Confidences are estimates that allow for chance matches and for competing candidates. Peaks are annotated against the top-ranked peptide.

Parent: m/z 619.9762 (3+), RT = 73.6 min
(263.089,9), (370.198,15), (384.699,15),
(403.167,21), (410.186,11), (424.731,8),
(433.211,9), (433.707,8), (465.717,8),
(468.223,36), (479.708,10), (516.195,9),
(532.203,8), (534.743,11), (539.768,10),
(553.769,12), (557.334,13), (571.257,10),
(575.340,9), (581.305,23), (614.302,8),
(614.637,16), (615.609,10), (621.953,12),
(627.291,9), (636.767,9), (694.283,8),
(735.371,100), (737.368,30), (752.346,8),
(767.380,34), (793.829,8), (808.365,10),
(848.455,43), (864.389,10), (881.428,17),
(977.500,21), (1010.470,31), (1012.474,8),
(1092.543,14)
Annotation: y5 = 575.340 | y6 +C(cam) = 735.371 | y7 +L = 848.455 | y7^2 = 424.731 | y8 +E = 977.500 | b4 = 468.223 | b5 +L = 581.305 | b6 +W = 767.380 | b7 +N = 881.428 | b8 +E = 1010.470 | y5-18 = 557.334 | b9-17^2 = 553.769 | parent-17^3 = 614.302 | ELC(cam) internal = 403.167 | parent-17^3 iso1 = 614.637
Call: TTHQLWNELC(cam)ELVSK
Chance of being right: 0.99
PTMs: carbamidomethylation on C10; Monoisotopic mass: 1856.9091 Da; Share of listed intensity explained: 59%; Cleavages seen: 7 of 14; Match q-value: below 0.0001

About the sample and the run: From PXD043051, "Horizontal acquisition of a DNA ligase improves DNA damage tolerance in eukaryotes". organism=Adineta vaga. Recorded for this sample: material: whole animal soluble protein extract. The protein sample was treated with trypsin for digestion. What were the spectra measured on? timsTOF Pro.